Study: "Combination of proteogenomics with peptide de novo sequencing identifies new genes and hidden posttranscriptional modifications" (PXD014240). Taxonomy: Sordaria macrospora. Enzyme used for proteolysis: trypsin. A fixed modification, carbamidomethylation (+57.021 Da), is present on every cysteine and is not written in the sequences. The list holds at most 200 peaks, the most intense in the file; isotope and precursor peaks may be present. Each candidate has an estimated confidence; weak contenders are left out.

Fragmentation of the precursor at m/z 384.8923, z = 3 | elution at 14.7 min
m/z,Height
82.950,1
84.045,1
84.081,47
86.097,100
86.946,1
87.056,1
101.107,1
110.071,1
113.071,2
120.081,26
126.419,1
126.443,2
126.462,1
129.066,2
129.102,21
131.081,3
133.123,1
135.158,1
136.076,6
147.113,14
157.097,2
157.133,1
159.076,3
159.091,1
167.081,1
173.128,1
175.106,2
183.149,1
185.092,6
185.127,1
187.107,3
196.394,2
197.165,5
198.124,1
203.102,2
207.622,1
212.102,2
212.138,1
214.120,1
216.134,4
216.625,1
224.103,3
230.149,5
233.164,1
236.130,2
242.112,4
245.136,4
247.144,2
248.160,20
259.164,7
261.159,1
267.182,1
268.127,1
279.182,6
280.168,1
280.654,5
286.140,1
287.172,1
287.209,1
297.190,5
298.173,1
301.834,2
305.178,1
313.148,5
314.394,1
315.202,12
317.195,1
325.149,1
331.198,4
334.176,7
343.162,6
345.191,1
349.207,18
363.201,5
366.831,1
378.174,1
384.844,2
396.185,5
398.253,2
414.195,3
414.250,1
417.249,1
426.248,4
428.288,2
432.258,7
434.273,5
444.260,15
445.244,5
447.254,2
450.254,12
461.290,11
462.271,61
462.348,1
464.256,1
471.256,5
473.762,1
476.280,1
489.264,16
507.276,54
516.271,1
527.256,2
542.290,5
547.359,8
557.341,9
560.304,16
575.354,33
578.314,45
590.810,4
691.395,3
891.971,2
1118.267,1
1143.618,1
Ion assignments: [(86.097, "immonium L/I"), (462.271, "b4"), (507.276, "y5"), (84.081, "immonium K-NH3"), (578.314, "y6"), (575.354, "b5"), (120.081, "immonium F"), (129.102, "y1-H2O"), (248.160, "y2"), (349.207, "y3"), (489.264, "y5-H2O"), (560.304, "y6-H2O"), (444.260, "b4-H2O"), (147.113, "y1"), (315.202, "b3"), (450.254, "y4"), (557.341, "b5-H2O"), (547.359, "a5"), (334.176, "int(SVF)"), (185.092, "int(TT-H2O)"), (297.190, "b3-H2O"), (280.654, "y6-H2O++"), (434.273, "a4"), (445.244, "b4-NH3"), (230.149, "y2-H2O"), (216.134, "b2"), (331.198, "y3-H2O"), (245.136, "y5-H2O++"), (159.076, "int(GT)"), (187.107, "int(SV)"), (691.395, "y7"), (131.081, "int(GT-CO)"), (247.144, "int(VF)"), (203.102, "int(TT)"), (129.066, "int(AG)"), (175.106, "y3++"), (198.124, "b2-H2O"), (216.625, "y4-H2O++"), (261.159, "int(FL)"), (233.164, "int(FL-CO)"), (157.133, "int(LA-CO)"), (287.209, "a3"), (298.173, "b3-NH3"), (101.107, "a1"), (185.127, "int(LA)")]
Sequence: KSVFLAGTTTK (prob. 99%)
Mods: none; Precursor mass error: +0.0 ppm; Bonds covered: 9 of 10; Protein: Uncharacterized protein (SMACR_03361, A0A8S8ZXA9); Observed mass: 1151.655 Da; Order not fixed by the main ion series: K1-S2